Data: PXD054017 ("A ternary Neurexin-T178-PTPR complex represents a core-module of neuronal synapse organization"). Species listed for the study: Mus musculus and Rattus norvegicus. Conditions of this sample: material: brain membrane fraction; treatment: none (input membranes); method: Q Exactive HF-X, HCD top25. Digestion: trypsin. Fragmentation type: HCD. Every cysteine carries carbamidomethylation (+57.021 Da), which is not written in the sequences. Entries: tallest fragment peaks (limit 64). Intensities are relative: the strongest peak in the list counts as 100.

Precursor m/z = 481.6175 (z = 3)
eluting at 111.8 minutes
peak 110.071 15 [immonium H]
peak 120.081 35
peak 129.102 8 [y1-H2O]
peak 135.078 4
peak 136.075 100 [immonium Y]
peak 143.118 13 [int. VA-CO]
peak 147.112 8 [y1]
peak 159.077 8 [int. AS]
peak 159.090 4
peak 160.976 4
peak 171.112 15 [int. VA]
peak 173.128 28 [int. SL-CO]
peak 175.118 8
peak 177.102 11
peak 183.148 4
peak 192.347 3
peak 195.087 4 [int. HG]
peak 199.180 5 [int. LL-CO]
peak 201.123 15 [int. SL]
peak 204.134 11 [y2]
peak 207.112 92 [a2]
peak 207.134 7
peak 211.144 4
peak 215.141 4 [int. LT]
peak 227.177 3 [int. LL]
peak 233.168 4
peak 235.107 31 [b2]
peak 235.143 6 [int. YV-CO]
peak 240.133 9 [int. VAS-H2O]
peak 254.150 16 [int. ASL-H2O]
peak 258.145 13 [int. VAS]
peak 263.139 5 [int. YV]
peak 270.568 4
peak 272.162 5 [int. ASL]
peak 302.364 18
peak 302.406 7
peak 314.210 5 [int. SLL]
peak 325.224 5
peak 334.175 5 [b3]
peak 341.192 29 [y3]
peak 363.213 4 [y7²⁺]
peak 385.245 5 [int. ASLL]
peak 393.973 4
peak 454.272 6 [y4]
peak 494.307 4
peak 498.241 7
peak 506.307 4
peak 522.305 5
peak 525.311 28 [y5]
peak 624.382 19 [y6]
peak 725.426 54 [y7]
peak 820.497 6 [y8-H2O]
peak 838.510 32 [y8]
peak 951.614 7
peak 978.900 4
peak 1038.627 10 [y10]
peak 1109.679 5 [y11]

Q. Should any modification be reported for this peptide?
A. Nope.

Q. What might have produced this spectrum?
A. AYVASLLTVALHGK
Certainty: 99%

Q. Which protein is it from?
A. Plexin-B1 (Plxnb1, Q8CJH3, Mus musculus), residues 1619 to 1632; it is shared, with other genes numbering 1.

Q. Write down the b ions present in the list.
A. b2 and b3.